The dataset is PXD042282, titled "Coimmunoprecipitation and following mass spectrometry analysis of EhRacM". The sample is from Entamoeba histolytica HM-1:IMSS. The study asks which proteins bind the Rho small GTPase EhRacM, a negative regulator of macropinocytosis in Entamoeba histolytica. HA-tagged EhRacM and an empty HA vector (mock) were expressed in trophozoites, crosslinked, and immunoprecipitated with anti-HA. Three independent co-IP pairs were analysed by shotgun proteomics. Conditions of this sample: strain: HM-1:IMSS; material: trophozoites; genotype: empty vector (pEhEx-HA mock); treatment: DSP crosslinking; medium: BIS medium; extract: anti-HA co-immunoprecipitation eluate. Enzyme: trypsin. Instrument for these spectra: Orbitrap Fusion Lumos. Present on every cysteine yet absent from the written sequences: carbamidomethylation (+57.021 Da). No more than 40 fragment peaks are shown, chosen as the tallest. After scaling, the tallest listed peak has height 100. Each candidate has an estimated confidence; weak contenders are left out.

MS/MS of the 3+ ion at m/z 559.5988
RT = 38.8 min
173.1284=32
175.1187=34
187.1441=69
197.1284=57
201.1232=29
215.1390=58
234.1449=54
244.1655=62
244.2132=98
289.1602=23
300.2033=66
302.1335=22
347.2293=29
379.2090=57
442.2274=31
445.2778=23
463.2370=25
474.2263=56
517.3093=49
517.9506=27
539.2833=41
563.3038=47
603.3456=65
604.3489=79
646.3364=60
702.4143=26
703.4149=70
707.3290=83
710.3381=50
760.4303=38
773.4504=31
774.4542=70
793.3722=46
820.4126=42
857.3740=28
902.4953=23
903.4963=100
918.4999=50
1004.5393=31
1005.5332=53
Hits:
1) LQHPCALM(+15.99)M(+15.99)SELSK - firm, 99%
Theoretical neutral mass: 1675.7732 Da | Precursor mass error: +0.8 ppm | Share of listed intensity explained: 26% | Bond coverage: 7 of 13 | Neutral mass: 1675.775 Da
Annotated peaks:
173.1284=32 = none
175.1187=34 = none
187.1441=69 = none
197.1284=57 = none
201.1232=29 = none
215.1390=58 = none
234.1449=54 = y2
244.1655=62 = none
244.2132=98 = none
289.1602=23 = none
300.2033=66 = none
302.1335=22 = none
347.2293=29 = y3
379.2090=57 = b3
442.2274=31 = none
445.2778=23 = none
463.2370=25 = none
474.2263=56 = none
517.3093=49 = none
517.9506=27 = none
539.2833=41 = none
563.3038=47 = y5
603.3456=65 = none
604.3489=79 = none
646.3364=60 = y6-CH4SO
702.4143=26 = none
703.4149=70 = none
707.3290=83 = b6
710.3381=50 = y6
760.4303=38 = none
773.4504=31 = none
774.4542=70 = none
793.3722=46 = y7-CH4SO
820.4126=42 = b7
857.3740=28 = y7
902.4953=23 = none
903.4963=100 = none
918.4999=50 = none
1004.5393=31 = none
1005.5332=53 = none
Probable co-eluting peptide: LSGTGSVGATIR/2 at m/z 559.81, with y1 (175.1187) | b2 (201.1232) | y5 (517.3093) | y7 (703.4149) | y8 (760.4303) | y10 (918.4999) | y11 (1005.5332)